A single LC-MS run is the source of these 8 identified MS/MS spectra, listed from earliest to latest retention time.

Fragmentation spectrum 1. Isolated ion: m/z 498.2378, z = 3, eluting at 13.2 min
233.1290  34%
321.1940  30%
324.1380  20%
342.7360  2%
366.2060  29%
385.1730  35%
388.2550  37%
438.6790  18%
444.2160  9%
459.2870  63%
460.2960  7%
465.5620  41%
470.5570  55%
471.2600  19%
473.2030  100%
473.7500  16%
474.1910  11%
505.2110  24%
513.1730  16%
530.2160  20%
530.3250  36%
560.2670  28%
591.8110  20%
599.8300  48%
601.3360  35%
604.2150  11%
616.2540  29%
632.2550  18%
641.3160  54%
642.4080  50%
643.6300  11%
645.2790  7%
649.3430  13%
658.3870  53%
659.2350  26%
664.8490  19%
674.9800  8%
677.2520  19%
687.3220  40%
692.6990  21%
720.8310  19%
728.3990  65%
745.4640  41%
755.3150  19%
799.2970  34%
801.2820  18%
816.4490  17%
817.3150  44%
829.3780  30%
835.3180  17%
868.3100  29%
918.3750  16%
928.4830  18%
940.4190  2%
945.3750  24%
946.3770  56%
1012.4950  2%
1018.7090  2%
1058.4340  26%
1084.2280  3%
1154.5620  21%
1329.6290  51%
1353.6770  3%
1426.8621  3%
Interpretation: EM[Oxidation]DREASQAALQK
Estimated probability: 0.90
Precursor error: -4.8 ppm
Assignments:
mz,ion
728.3990,y7-NH3
459.2870,y4
658.3870,y6
817.3150,b7-H2O
388.2550,y3
530.3250,y5
659.2350,b5-H2O
945.3750,b8-H2O
677.2520,b5
816.4490,y8
835.3180,b7
444.2160,internal-REAS

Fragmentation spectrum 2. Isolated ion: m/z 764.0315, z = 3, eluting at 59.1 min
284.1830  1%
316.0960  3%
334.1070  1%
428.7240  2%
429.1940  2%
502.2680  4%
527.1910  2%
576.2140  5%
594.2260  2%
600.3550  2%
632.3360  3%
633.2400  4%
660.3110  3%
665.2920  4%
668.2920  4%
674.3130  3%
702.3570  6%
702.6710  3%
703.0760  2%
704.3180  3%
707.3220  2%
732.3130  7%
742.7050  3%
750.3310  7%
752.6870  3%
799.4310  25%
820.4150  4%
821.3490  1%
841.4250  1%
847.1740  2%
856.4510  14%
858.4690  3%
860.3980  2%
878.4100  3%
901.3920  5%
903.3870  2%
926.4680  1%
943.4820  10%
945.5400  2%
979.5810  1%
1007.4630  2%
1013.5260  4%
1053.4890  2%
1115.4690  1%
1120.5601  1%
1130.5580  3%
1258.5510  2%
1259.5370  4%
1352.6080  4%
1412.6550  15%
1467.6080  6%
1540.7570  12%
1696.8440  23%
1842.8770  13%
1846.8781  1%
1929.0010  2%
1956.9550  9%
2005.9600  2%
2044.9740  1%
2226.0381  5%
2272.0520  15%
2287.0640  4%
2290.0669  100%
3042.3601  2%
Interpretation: EGM[Oxidation]LM[Oxidation]GVKPGEDASGPAEDLVR
Estimated probability: 0.90
Precursor error: +4.8 ppm
Assignments:
mz,ion
2290.0669,parent
799.4310,y7
1696.8440,y17
1412.6550,y14
856.4510,y8
1540.7570,y15
943.4820,y9
1956.9550,y19
732.3130,b7-H2O
576.2140,b5-H2O
665.2920,b13-H2O++
1259.5370,b12-NH3
820.4150,y16++
633.2400,b6-H2O
316.0960,b3-H2O
878.4100,b8
594.2260,b5
860.3980,b8-H2O
429.1940,internal-AEDL
1258.5510,b12-H2O
428.7240,y8++
334.1070,b3
926.4680,y9-NH3

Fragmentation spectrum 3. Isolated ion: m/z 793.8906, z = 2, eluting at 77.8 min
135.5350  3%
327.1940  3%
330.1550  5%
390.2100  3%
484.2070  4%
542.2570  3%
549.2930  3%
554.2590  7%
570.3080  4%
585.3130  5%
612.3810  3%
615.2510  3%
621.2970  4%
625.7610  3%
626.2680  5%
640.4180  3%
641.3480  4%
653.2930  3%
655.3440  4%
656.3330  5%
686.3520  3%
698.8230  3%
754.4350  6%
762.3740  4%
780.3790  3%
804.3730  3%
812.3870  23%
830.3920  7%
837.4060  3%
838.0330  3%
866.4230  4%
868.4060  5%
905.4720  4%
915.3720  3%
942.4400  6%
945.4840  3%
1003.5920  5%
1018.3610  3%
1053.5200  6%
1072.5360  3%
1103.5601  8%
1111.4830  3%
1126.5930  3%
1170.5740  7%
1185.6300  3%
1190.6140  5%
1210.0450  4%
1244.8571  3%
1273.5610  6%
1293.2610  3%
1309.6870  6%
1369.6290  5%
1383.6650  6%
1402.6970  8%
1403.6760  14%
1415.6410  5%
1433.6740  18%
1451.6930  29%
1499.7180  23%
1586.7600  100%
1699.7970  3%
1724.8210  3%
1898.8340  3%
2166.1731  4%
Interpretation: SPPDSPTDALM[Oxidation]QLAK
Estimated probability: 0.90
Precursor error: +0.6 ppm
Assignments:
mz,ion
1499.7180,y14
1402.6970,y13
1103.5601,y10
1369.6290,b13
1190.6140,y11
905.4720,y8
484.2070,b5

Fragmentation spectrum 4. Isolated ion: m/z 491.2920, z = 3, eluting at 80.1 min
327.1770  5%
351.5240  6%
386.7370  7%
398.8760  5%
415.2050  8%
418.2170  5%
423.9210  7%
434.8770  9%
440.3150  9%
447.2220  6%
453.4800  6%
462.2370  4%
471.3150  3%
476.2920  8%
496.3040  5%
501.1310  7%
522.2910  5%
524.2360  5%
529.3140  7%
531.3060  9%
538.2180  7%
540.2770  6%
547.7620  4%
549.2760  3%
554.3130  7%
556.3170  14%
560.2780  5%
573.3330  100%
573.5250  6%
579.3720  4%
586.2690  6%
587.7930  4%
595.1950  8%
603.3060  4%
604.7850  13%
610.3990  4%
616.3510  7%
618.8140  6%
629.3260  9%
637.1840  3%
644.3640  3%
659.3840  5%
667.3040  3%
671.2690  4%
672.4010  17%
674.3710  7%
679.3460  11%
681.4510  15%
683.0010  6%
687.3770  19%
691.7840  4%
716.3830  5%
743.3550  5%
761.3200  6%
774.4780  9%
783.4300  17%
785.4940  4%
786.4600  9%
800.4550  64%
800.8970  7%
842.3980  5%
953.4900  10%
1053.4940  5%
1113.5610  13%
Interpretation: IKPSFNIVPLTSR
Estimated probability: 0.90
Precursor error: -1.1 ppm
Assignments:
mz,ion
573.3330,b5
800.4550,b7
687.3770,b6
672.4010,y6
783.4300,b7-NH3
556.3170,b5-NH3
476.2920,y4
659.3840,a6
785.4940,y7

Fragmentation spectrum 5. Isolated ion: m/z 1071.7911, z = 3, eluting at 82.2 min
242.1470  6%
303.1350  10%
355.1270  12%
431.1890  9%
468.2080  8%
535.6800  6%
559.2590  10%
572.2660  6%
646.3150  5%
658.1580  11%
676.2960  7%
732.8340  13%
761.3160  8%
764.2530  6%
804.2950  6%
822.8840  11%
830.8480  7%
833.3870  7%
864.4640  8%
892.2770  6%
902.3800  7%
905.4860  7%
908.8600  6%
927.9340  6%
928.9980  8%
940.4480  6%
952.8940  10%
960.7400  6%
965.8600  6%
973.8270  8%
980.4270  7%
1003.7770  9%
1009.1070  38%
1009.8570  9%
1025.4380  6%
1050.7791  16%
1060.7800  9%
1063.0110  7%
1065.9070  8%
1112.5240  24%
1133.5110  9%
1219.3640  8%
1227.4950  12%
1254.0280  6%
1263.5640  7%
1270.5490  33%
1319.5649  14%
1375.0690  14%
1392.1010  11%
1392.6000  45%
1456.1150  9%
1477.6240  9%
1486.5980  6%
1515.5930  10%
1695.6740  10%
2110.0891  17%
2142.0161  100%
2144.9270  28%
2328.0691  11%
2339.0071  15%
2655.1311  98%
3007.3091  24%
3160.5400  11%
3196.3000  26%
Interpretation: [Acetyl]-M[Oxidation]LQQDSNDDTEDVSLFDAEEETTNRPR
Estimated probability: 0.90
Precursor error: -5.4 ppm
Assignments:
mz,ion
2655.1311,y23
1270.5490,y22++
3007.3091,y26-NH3
1112.5240,y19++
2339.0071,y20
1319.5649,y23-NH3++
732.8340,y12++
1392.1010,y24++
303.1350,b2
559.2590,b4
431.1890,b3
1456.1150,y25++
761.3160,b6

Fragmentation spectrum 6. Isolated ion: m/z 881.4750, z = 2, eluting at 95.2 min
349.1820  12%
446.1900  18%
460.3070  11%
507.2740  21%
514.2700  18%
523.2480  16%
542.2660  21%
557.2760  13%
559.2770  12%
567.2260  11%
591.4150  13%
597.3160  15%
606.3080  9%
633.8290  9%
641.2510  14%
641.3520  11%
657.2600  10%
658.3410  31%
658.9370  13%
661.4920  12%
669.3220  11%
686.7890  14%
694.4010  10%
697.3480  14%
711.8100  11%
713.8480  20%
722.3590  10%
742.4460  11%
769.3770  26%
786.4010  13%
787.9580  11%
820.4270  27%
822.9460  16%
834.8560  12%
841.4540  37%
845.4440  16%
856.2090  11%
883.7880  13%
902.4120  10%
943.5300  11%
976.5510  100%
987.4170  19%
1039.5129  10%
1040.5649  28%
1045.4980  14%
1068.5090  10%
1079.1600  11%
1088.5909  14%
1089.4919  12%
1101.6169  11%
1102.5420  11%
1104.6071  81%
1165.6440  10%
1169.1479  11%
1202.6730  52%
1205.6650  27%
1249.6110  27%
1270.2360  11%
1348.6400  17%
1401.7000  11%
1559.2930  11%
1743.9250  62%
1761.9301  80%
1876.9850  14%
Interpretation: STGEALVQGLM[Oxidation]GAAVTLK
Estimated probability: 0.90
Precursor error: +0.7 ppm
Assignments:
mz,ion
976.5510,y10
1104.6071,y11
658.3410,b7
769.3770,b8-NH3
446.1900,b5
786.4010,b8
559.2770,b6
460.3070,y4
742.4460,y8-CH4SO
1401.7000,b15
694.4010,y14++

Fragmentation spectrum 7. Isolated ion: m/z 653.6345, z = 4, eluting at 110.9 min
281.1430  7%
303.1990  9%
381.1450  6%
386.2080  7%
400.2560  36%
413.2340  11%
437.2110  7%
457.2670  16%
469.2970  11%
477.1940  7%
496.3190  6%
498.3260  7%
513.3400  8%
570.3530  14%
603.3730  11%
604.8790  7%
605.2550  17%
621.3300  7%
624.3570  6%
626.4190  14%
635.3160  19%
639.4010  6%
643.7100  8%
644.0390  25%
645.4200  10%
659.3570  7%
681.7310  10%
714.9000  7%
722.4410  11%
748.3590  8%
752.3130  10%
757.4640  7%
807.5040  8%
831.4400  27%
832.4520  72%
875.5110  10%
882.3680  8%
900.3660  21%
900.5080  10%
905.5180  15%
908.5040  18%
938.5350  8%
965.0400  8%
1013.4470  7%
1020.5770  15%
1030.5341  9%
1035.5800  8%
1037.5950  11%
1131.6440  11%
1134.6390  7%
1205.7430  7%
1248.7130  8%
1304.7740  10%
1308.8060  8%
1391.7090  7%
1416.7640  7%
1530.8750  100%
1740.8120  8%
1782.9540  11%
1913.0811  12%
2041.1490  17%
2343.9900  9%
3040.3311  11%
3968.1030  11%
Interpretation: ITLELLIGNNPEVGKGTHVIIPVGK
Estimated probability: 0.90
Precursor error: -0.8 ppm
Assignments:
mz,ion
1530.8750,y15
400.2560,y4
908.5040,y18++
457.2670,b4
570.3530,b5
626.4190,y6
603.3730,y12++
303.1990,y3
965.0400,y19++
513.3400,y5
643.7100,y19+++
1205.7430,y12
496.3190,y5-NH3

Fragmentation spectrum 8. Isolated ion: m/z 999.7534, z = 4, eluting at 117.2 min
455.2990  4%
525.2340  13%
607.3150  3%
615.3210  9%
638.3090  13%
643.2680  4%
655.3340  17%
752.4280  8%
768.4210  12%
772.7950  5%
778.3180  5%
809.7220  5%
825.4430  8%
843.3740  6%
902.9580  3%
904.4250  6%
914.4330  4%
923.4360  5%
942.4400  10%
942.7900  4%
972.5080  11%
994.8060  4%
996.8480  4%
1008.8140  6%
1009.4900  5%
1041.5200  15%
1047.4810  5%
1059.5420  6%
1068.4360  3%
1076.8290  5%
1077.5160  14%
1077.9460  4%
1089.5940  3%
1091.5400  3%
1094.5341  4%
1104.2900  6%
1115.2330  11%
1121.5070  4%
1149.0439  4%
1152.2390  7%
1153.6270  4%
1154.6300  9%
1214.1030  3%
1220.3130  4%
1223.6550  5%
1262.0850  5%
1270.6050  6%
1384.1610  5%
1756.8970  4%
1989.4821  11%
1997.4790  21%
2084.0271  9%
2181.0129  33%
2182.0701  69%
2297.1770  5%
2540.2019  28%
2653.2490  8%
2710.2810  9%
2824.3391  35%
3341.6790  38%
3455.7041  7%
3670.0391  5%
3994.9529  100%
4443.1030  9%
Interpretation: QGENLILGFSIGGGIDQDPSQNPFSEDKTDKGIYVTR
Estimated probability: 0.90
Precursor error: +7.4 ppm
Assignments:
mz,ion
2182.0701,y19
3341.6790,y31
2824.3391,y26
2540.2019,y22
655.3340,b6
1041.5200,b10-H2O
525.2340,b5-NH3
638.3090,b6-NH3
768.4210,b7
972.5080,b9
1154.6300,b11-H2O
2710.2810,y24
825.4430,b8
2653.2490,y23
1152.2390,y32+++
1270.6050,y22++
1059.5420,b10
1008.8140,y28+++
1262.0850,y22-NH3++
1384.1610,y25++
1149.0439,y20++
1091.5400,y19++

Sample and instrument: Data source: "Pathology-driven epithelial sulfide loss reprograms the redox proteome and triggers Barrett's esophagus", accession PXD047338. organism=Homo sapiens. Recorded for this sample: material: esophageal biopsy. Protein digestion was performed with trypsin. The spectra were recorded on timsTOF Pro 2.